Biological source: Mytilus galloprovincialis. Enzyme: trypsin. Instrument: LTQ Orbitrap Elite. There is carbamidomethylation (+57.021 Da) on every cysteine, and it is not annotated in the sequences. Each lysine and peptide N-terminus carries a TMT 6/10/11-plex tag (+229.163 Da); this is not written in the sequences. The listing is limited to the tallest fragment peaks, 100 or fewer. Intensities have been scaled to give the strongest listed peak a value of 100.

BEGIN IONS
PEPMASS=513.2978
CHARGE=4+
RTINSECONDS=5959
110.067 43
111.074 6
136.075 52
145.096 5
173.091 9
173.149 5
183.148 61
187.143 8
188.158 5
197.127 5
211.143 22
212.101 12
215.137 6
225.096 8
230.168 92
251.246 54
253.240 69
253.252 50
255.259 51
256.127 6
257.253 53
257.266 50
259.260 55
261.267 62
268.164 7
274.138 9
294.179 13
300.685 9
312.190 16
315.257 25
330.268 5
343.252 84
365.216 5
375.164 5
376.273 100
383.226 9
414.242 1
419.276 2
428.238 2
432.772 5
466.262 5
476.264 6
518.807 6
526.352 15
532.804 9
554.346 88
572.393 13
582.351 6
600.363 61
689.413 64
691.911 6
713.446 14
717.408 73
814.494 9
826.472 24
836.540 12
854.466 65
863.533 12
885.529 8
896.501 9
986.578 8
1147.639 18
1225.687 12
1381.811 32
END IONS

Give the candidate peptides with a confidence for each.
  LPNYHPITATLSHK (prob. 99%)

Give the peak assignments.
376.273 y1
230.168 tag ion
554.346 b3
343.252 b1
717.408 b4
854.466 b5
689.413 a4
600.363 y3
136.075 Y immonium
315.257 a1
826.472 a5
1147.639 b8-H2O
312.190 int PIT
526.352 a3
713.446 y4
294.179 int PIT-H2O
814.494 y5
274.138 int TAT
532.804 b7^2+
383.226 int PITA
300.685 y3^2+
885.529 y6
986.578 y7
256.127 int TAT-H2O
582.351 y3-H2O
476.264 b6^2+
375.164 int PNY

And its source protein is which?
VWFD domain-containing protein (MGAL_10B042482, A0A8B6HNU7), residues 314 to 327.

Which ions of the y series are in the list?
y1, y3, y4, y5, y6 and y7.